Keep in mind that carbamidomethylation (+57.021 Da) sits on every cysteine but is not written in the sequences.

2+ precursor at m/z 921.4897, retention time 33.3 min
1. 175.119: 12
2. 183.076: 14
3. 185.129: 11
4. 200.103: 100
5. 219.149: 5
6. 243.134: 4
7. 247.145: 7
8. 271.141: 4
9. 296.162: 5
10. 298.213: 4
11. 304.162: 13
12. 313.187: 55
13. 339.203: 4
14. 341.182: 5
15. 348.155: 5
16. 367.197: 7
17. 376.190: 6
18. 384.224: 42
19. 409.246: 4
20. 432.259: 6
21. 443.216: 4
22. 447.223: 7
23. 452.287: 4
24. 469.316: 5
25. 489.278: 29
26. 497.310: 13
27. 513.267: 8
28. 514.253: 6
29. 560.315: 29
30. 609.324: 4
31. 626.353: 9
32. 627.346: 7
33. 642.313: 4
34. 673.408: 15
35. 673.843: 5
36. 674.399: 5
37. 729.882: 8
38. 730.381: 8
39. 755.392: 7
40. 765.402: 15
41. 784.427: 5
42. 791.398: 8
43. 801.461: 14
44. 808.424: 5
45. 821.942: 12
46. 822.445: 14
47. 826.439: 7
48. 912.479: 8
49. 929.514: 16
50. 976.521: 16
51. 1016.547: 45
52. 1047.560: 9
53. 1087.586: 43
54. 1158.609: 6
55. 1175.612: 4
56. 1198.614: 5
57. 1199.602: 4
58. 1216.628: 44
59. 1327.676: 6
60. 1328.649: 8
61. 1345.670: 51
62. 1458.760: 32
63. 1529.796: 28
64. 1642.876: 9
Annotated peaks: 175.119: y1 | 304.162: y2 | 432.259: y3 | 489.278: y4 | 560.315: y5 | 801.461: y7 | 929.514: y8 | 1016.547: y9 | 1087.586: y10 | 1216.628: y11 | 1345.670: y12 | 1458.760: y13 | 729.882: y13++ | 1529.796: y14 | 765.402: y14++ | 1642.876: y15 | 821.942: y15++ | 200.103: b2 | 313.187: b3 | 384.224: b4 | 497.310: b5 | 626.353: b6 | 755.392: b7 | 826.439: b8 | 784.427: y7-NH3 | 1198.614: y11-H2O | 1199.602: y11-NH3 | 1328.649: y12-NH3 | 183.076: b2-NH3 | 296.162: b3-NH3 | 367.197: b4-NH3 | 609.324: b6-NH3 | 808.424: b8-H2O | 469.316: a5 | 912.479: precursor-H2O++ | 185.129: int. IA | 243.134: int. LE | 298.213: int. IAL | 443.216: int. ALEE | 730.381: y13++ isotope | 822.445: y15++ isotope
Proposed peptide: AQIALEEASQQLAGKER
ID confidence: 99%
Mods: none
Precursor error: +0.3 ppm
Backbone bonds with an ion: 14 of 16
Precursor neutral mass: 1840.965 Da

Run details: Experimental condition: run type: standard. The data were collected using HCD fragmentation. Material: synthetic peptides.